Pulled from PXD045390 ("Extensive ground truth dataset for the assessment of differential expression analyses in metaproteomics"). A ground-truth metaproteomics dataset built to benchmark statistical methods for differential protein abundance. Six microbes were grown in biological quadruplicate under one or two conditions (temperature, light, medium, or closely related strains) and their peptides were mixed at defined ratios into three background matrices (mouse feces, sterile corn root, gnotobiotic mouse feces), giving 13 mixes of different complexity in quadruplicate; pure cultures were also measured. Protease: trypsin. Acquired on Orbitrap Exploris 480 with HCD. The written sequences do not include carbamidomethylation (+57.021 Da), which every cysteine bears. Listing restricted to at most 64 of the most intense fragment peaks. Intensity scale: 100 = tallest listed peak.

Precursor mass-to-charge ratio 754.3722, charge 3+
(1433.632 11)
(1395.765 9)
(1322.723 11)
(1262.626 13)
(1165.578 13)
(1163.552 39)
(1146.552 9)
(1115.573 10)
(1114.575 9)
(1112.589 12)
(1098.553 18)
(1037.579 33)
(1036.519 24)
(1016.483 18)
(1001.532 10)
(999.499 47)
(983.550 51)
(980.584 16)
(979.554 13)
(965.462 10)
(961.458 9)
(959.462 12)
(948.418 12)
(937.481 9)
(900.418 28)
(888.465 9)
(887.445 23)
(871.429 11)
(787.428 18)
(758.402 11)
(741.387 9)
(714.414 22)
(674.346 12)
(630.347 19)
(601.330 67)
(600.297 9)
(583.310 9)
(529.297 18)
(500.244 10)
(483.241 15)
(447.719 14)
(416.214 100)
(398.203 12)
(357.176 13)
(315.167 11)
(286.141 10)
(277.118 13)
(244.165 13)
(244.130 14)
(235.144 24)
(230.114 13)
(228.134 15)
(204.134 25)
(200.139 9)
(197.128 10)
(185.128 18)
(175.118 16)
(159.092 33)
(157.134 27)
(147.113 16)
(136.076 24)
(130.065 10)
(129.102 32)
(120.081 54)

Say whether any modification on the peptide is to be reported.
No modification to report.

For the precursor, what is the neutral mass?
From (m/z − 1.00728) × 3 we get 2260.095 Da.

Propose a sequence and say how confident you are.
#1 DKAPTSWNVVFEEQTLPDGK | secure

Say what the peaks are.
immonium F at 120.08 | y1-H2O at 129.10 | y1 at 147.11 | immonium W at 159.09 | int. KA at 200.14 | y2 at 204.13 | int. QT at 230.11 | b2 at 244.13 | int. FE at 277.12 | int. PTS at 286.14 | b3 at 315.17 | int. APTS at 357.18 | y4-H2O at 398.20 | y4 at 416.21 | b9²⁺ at 500.24 | y5 at 529.30 | b6 at 600.30 | y6 at 630.35 | y7 at 758.40 | y8 at 887.45 | b8 at 900.42 | y17-NH3²⁺ at 965.46 | b9 at 999.50 | y9 at 1016.48 | b10 at 1098.55 | y10 at 1163.55 | y11 at 1262.63
Looks chimeric with: THVSTPEAAAALEPVIGAELER, charge 3, m/z 754.40; its peaks: y1 at 175.12 | y6 at 674.35 | y7 at 787.43 | y9 at 983.55 | y10 at 1112.59